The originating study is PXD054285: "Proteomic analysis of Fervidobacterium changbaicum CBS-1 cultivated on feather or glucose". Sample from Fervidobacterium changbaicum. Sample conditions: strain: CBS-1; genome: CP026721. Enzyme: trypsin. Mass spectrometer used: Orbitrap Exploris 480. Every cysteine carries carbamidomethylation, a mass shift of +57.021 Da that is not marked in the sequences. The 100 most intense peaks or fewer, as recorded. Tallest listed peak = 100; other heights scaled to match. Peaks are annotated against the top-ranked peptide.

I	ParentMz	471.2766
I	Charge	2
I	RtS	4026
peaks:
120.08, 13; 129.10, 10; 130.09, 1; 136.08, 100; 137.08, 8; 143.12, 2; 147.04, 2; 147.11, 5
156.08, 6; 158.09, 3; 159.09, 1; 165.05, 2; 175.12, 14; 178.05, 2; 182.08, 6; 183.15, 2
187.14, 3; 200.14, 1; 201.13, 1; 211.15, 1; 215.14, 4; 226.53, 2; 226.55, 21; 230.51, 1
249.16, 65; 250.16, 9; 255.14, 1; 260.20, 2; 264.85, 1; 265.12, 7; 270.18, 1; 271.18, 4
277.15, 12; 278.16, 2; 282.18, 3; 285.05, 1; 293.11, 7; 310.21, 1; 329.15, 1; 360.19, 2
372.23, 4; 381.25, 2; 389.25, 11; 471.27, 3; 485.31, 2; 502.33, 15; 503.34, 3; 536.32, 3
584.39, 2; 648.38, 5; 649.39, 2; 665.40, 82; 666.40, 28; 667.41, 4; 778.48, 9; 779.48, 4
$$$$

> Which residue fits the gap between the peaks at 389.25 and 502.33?
Subtraction gives 113.08, which matches the residue mass of leucine or isoleucine (L/I) (113.08).

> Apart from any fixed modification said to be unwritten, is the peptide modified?
Nope.

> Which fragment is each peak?
175.12: y1+ +R; 389.25: y3+ +TL; 502.33: y4+ +L; 665.40: y5+ +Y; 778.48: y6+ +I; 277.15: b2+ +YI; 158.09: y1-NH3+; 271.18: y2-NH3+; 372.23: y3-NH3+; 485.31: y4-NH3+; 648.38: y5-NH3+; 249.16: a2+; 471.27: prec++; 187.14: int LT-CO; 215.14: int LT; 136.08: Imm-Y; 137.08: Imm-Y iso1; 250.16: a2+ iso1; 278.16: b2+ iso1; 503.34: y4+ iso1; 666.40: y5+ iso1; 667.41: y5+ iso2; 779.48: y6+ iso1

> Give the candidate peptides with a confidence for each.
YIYLTLR (high, 99%)

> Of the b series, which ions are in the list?
b2.

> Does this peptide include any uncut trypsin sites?
Missed cleavages: none.